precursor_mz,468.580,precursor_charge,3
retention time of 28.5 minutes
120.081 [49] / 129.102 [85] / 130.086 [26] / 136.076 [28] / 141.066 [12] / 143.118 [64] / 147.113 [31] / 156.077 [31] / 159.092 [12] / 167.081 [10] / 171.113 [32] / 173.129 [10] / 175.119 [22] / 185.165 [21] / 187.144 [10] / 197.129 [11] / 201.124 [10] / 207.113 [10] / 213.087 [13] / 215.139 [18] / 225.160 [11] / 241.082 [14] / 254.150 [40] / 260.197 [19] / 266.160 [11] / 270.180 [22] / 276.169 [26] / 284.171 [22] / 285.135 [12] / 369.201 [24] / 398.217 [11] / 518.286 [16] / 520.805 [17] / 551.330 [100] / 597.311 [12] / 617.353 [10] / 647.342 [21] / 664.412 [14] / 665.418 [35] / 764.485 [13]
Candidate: EEGEKLTVEELK
Probability: 0.90
Other candidates: none close
PTMs: none | Intensity explained: 21% | Bond coverage: 4 of 11 | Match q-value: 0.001 | From protein: Organic anion transporter 3 (Slc22a8, O88909) | Residues: 287-298 | Organism: Mus musculus | Neutral mass: 1402.718 Da
Annotation: y(1)-H2O at 129.102, y(1)-NH3 at 130.086, y(1) at 147.113, b(2)-H2O at 241.082, y(2) at 260.197, y(4) at 518.286, y(5) at 617.353

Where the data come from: The sample under study is from Mus musculus. The sample: material: kidney mitochondrial membranes; genotype: Ndufs4 knockout (-/-); health: Leigh syndrome model; time: age 4-5 weeks. Enzyme used for proteolysis: trypsin. Note that the data were acquired on Q Exactive HF with HCD fragmentation.